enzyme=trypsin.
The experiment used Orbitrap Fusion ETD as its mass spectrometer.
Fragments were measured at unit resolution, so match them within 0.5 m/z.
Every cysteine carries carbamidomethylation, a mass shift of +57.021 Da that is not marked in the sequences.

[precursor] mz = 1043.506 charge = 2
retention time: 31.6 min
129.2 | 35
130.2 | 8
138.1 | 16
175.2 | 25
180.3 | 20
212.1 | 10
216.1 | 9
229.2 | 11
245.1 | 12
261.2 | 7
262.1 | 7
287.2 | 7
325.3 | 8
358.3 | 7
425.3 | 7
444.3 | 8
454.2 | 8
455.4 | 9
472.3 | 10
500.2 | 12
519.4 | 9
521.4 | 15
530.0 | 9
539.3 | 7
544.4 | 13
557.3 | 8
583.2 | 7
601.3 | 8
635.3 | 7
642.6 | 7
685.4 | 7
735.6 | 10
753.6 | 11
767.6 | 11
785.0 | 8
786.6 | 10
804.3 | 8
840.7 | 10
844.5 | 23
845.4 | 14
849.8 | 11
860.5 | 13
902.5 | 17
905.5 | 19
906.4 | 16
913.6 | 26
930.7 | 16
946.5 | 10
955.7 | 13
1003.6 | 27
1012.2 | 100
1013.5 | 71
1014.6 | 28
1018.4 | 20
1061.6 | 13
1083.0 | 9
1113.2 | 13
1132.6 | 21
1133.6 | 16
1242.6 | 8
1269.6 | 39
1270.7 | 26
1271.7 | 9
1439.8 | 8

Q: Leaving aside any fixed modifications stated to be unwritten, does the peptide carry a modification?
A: Yes, it has oxidation on M2.

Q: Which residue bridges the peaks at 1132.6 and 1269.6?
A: Gap: 137.0 | Match: histidine (H) | Residue mass: 137.1

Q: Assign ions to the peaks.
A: 175.2 (y1 +R), 544.4 (y4 +QIQ), 786.6 (y6 +IE), 946.5 (y7 +C), 1003.6 (y8 +G), 1132.6 (y9 +E), 1269.6 (y10 +H), 635.3 (y10++), 1439.8 (y12 +GI), 785.0 (y13++ +E), 913.6 (y15++ +KE), 261.2 (b2 +IM(+15.99)), 500.2 (b4-H2O), 1133.6 (y9 isotope), 1270.7 (y10 isotope)

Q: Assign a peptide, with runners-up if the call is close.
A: {"IM(+15.99)KEEGIHEGCIEQIQR": "99%"}

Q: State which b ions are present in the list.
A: b2.

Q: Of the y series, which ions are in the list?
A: y1, y4, y6, y7, y8, y9, y10, y12, y13 and y15.

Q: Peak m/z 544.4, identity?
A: Peak at m/z 544.4, assigned y4: the last 4 residues (QIQR), charge 1+.

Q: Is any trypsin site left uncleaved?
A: 1, located after K3.